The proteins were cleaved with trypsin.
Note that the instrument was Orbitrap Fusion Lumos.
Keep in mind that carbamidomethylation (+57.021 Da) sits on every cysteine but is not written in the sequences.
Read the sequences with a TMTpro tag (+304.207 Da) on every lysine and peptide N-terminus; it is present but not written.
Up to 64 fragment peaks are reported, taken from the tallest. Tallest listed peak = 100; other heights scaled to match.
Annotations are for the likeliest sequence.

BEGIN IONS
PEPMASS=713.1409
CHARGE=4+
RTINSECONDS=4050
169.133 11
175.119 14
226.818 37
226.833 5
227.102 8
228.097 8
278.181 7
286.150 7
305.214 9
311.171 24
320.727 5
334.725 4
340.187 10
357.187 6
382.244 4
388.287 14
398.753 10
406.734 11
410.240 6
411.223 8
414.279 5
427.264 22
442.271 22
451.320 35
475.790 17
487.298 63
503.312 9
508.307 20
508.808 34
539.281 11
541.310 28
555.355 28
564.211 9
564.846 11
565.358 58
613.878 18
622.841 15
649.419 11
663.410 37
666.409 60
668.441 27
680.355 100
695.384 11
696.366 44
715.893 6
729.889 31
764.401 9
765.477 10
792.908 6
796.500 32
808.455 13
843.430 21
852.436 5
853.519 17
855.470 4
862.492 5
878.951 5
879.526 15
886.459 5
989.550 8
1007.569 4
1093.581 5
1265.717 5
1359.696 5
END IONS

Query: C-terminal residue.
Lysine, written K.

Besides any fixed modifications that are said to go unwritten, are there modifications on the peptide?
No modification to report.

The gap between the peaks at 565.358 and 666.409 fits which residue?
A difference of 101.051 is observed; it matches threonine (T), residue mass 101.048.

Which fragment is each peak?
451.320 [y1], 565.358 [y2], 666.409 [y3], 765.477 [y4], 879.526 [y5], 442.271 [b1], 555.355 [b2], 278.181 [b2^2], 668.441 [b3], 334.725 [b3^2], 796.500 [b4], 398.753 [b4^2], 853.519 [b5], 427.264 [b5^2], 475.790 [b6^2], 541.310 [b7^2], 622.841 [b8^2], 1359.696 [b9], 680.355 [b9^2], 729.889 [b10^2], 852.436 [b13^2], 862.492 [y5-NH3], 764.401 [b11-H2O^2], 792.908 [b12-H2O^2], 843.430 [b13-H2O^2], 878.951 [b14-H2O^2], 414.279 [a1], 311.171 [int. PVN], 410.240 [int. PVNV], 305.214 [whole tag]

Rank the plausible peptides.
HIIQGPMYDVSGTAPVNVTNK
Match confidence: 99%
Also possible: none found

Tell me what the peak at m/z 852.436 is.
m/z 852.436, ion b13^2, the first 13 residues (HIIQGPMYDVSGT), charge 2+.

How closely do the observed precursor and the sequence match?
The theoretical m/z is 713.1423, which gives an error of -2.0 ppm.